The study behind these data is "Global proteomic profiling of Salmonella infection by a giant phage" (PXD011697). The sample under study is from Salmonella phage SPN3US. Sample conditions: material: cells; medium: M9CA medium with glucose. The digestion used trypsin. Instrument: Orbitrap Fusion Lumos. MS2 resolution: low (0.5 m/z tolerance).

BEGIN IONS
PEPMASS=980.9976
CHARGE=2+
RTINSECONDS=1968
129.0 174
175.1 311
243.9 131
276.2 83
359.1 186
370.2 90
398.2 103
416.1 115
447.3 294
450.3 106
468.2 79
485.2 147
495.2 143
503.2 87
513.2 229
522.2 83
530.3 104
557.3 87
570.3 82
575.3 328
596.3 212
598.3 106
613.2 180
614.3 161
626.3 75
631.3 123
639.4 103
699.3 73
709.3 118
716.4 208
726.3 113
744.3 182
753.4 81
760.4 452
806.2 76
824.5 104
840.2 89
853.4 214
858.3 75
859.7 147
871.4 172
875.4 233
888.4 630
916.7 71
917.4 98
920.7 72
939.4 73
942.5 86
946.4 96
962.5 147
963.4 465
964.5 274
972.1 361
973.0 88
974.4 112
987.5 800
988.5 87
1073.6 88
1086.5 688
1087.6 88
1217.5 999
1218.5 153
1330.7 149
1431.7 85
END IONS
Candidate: KDDGNTIMVVQK[+57.0215]QGNTR
Chance of being right: 90%
Modifications: carbamidomethylation on K12; Theoretical neutral mass: 1959.9796 Da; Explained intensity: 67%; Residues whose order the peaks leave open: G14-N15
Peak labels:
175.1,y1
276.2,y2
359.1,b3
398.2,b4-H2O
416.1,b4
447.3,y4
513.2,b5-NH3
530.3,b5
557.3,y5-H2O
575.3,y5
613.2,b6-H2O
631.3,b6
716.4,y12++ or a7
726.3,b7-H2O
744.3,b7
760.4,y6
858.3,b8-NH3
859.7,y15++
871.4,y7-NH3
875.4,b8
888.4,y7
917.4,y16++
972.1,prec-H2O++
974.4,b9
987.5,y8
988.5,y8 13C
1073.6,b10
1086.5,y9
1087.6,y9 13C
1217.5,y10
1218.5,y10 13C
1330.7,y11
1431.7,y12